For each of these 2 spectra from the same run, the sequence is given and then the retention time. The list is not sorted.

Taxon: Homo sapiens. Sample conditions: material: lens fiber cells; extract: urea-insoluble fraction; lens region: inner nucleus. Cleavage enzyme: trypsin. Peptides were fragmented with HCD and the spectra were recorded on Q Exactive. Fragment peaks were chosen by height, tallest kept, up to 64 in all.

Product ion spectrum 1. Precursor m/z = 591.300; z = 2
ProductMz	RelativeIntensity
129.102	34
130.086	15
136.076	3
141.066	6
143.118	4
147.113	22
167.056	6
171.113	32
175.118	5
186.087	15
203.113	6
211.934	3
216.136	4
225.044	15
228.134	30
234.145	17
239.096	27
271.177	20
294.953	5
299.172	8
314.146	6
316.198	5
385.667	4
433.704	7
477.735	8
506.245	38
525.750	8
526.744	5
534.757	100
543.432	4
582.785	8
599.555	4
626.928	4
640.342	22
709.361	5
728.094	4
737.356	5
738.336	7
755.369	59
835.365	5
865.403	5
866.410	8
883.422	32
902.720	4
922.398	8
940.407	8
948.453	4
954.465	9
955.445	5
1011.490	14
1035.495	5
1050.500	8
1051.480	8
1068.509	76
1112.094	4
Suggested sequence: IGGAQN[Deamidated]RSYSK
P(correct): 0.99
Alternative assignments: none close
Fragment annotation: 534.76 y10(2+); 1068.51 y10; 755.37 y6; 506.25 y9(2+); 129.10 y1-H2O; 171.11 b2; 883.42 y7; 228.13 b3; 147.11 y1; 640.34 y5; 271.18 a4; 234.15 y2; 130.09 y1-NH3; 186.09 internal-GGA; 1011.49 y9; 954.47 y8; 299.17 b4; 477.74 y8(2+); 1051.48 y10-NH3; 1050.50 y10-H2O; 582.79 parent-NH3(2+); 525.75 y10-H2O(2+); 738.34 y6-NH3; 433.70 y7-NH3(2+); 314.15 internal-GGAQ; 1035.50 b10; 737.36 y6-H2O; 948.45 b9; 143.12 a2; 216.14 y2-H2O; 136.08 imm. Y
Elution time: 19.5 minutes

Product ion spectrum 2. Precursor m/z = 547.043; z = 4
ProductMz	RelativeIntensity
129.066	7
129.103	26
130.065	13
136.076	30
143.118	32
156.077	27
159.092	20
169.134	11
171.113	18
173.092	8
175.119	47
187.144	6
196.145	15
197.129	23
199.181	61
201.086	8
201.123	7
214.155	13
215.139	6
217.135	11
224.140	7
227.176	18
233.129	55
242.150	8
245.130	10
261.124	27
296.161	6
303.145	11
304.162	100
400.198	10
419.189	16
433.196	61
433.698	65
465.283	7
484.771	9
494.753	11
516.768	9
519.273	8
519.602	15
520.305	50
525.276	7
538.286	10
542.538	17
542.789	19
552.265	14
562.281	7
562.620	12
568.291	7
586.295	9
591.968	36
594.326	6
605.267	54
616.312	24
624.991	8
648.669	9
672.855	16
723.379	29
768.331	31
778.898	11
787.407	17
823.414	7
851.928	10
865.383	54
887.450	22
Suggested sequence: QLAVAQ[Deamidated]QTLKN[Deamidated]ELDRYHR
P(correct): 0.90
Alternative assignments: none close
Fragment annotation: 175.12 y1; 591.97 y14(3+); 136.08 imm. Y; 723.38 y11(2+); 616.31 y9(2+); 887.45 y14(2+); 542.79 parent-NH3(4+); 542.54 parent-H2O(4+); 787.41 y12(2+); 672.86 y10(2+); 552.27 y8(2+); 214.16 a2; 494.75 y7(2+); 778.90 y12-NH3(2+); 851.93 y13(2+); 648.67 y16(3+); 242.15 b2; 624.99 y15(3+); 568.29 y13(3+); 525.28 y12(3+); 465.28 b5-H2O; 224.14 b2-H2O; 594.33 b6-H2O; 296.16 b3-NH3
Elution time: 46.4 minutes